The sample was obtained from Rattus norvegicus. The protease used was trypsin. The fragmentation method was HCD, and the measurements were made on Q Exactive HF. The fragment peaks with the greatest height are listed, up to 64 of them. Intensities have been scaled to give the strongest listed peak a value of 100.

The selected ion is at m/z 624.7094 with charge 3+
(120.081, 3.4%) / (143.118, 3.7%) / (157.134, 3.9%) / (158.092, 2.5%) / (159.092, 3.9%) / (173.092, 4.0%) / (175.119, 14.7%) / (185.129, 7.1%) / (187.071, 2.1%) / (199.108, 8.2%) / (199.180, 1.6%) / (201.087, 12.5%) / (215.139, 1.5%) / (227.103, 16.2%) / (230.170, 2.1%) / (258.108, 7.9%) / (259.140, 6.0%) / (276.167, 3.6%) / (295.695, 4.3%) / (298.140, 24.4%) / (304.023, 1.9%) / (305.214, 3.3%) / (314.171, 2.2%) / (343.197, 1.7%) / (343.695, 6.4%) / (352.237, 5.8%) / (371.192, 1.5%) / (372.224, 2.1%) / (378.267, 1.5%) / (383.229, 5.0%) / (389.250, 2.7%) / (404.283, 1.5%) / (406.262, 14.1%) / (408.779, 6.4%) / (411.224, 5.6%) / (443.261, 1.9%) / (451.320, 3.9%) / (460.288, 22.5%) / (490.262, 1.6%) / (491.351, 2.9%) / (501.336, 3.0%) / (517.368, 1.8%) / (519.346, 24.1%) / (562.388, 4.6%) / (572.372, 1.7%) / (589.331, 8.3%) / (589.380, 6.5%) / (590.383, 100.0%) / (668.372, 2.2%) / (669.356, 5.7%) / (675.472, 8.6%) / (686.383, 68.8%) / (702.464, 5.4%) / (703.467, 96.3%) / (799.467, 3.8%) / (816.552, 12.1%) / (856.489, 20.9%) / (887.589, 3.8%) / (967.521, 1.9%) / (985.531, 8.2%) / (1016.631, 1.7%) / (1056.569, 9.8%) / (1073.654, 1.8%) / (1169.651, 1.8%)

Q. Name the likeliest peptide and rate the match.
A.
1. (tmtpro)-TIAIIAEGIPEALTR (confidence 0.99)

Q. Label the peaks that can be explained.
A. int. IA-CO at 157.13, y1-NH3 at 158.09, int. AE-CO at 173.09, y1 at 175.12, int. IA at 185.13, int. EG at 187.07, int. PE-CO at 199.11, int. AE at 201.09, int. LT at 215.14, int. PE at 227.10, int. AEG at 258.11, y2-NH3 at 259.14, y2 at 276.17, int. PEA at 298.14, cleaved tag at 305.21, int. IAE at 314.17, y6²⁺ at 343.70, int. IAEG at 371.19, y3-NH3 at 372.22, a1 at 378.27, y3 at 389.25, b1 at 406.26, int. IPEA at 411.22, y4-NH3 at 443.26, y4 at 460.29, a2 at 491.35, b2-H2O at 501.34, b2 at 519.35, a3 at 562.39, b3-H2O at 572.37, y5 at 589.33, b3 at 590.38, y6-H2O at 668.37, y6-NH3 at 669.36, a4 at 675.47, y6 at 686.38, b4 at 703.47, y7 at 799.47, b5 at 816.55, y8 at 856.49, b6 at 887.59, y9-H2O at 967.52, y9 at 985.53, b7 at 1016.63, y10 at 1056.57, b8 at 1073.65, y11 at 1169.65

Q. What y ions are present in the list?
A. y1, y2, y3, y4, y5, y6, y7, y8, y9, y10 and y11.

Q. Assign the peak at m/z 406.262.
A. m/z: 406.262 | Ion: b1 | Description: the first residue (T), charge 1+

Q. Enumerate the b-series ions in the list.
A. b1, b2, b3, b4, b5, b6, b7 and b8.